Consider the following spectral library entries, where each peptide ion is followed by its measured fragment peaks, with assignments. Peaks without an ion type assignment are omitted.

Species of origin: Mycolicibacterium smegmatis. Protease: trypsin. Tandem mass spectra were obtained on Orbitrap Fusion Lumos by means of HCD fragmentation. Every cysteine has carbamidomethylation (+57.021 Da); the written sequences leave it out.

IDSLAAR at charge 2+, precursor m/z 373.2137
86.096=999 imm(L/I) / 88.039=32 imm(D) / 175.118=263 y(1) / 201.122=393 a(2)
229.117=230 b(2) / 317.191=212 y(3) / 430.274=80 y(4) / 517.306=758 y(5)
614.320=162 y(6)-H2O / 632.332=563 y(6)
Match confidence: 98%